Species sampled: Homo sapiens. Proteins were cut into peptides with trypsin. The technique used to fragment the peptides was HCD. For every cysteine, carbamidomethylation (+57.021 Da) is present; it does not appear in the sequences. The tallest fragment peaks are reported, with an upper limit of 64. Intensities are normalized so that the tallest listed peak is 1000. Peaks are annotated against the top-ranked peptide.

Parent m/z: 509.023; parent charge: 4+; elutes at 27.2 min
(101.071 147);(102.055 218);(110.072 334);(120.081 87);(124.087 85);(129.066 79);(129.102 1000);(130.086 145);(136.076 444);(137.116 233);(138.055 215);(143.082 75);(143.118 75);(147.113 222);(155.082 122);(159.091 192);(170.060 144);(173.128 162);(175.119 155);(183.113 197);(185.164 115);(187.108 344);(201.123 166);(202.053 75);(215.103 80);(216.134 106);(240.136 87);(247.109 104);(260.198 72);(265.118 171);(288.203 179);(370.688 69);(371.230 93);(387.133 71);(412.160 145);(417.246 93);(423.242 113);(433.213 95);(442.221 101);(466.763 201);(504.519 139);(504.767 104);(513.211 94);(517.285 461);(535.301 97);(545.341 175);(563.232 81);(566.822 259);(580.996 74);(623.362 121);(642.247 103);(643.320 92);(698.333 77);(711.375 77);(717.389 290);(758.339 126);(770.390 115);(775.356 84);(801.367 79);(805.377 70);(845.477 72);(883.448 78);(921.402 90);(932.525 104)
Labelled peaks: 175.119: y_1+ +R, 288.203: y_2+ +L, 417.246: y_3+ +E, 545.341: y_4+ +K, 717.389: y_6+ +GD, 845.477: y_7+ +K, 423.242: y_7++, 932.525: y_8+ +S, 466.763: y_8++, 517.285: y_9++ +T, 566.822: y_10++ +V, 623.362: y_11++ +L, 535.301: y_14+++ +TEK, 580.996: y_15+++ +H, 412.160: b_3-H2O+, 513.211: b_4-H2O+, 642.247: b_5-H2O+, 442.221: b_7-H2O++, 102.055: a_1+, 265.118: a_2+, 504.519: p-H2O++++, 504.767: p-NH3++++, 173.128: int VT-CO, 183.113: int VT-H2O, 201.123: int VT, 216.134: int SK, 371.230: int EKL, 110.072: immonium H, 136.076: immonium Y
Best match: EYHTEKLVTSKGDKELR
Estimated confidence: very strong, 99%
PTMs: none | Chemical formula: C88H145N25O30 | Calculated monoisotopic mass: 2032.0589 Da | Precursor neutral mass: 2032.063 Da | Order not fixed by the main ion series: E1-Y2, T4-K6, G12-D13